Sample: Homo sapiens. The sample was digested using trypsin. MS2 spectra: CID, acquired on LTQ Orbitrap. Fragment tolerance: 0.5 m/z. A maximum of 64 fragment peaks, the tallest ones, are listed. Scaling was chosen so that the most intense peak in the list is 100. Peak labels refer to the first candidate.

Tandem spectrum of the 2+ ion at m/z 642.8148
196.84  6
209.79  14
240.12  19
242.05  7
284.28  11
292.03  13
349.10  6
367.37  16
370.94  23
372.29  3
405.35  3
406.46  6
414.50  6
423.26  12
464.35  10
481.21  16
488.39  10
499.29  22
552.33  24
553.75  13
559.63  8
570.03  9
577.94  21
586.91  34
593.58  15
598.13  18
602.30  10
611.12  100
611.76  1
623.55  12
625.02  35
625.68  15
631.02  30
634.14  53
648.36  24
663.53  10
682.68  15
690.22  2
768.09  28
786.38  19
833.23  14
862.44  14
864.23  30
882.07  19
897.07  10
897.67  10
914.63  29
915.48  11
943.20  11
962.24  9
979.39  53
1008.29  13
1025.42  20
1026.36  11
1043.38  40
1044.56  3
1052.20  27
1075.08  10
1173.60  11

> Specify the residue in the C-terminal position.
Lysine (K).

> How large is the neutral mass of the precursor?
Neutral mass: 1283.615 Da; formula: (m/z − 1.00728) × 2.

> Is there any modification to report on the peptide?
Yes, it has oxidation on M8.

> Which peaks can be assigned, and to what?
{"y3 +M(ox)EK": 423.26, "y4 +E": 552.33, "y6 +YA": 786.38, "y7 +Q": 914.63, "y8 +E": 1043.38, "b2 +LK": 242.05, "b4 +EQ": 499.29, "b6^2 +YA": 367.37, "b7 +E": 862.44, "y3-H2O": 405.35, "y8-H2O": 1025.42, "b4-H2O": 481.21, "precursor-H2O^2": 634.14, "y7 13C": 915.48, "y8-H2O 13C": 1026.36, "y8 13C": 1044.56}

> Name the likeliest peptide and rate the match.
  LKEQYAEM(ox)EK 99%

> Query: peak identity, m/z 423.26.
That's y3 at m/z 423.26, in other words the last 3 residues (MEK), charge 1+.

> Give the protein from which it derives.
Biogenesis of lysosome-related organelles complex 1 subunit 5 (BLOC1S5, Q8TDH9), residues 170 to 179.

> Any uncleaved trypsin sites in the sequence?
1 (after K2).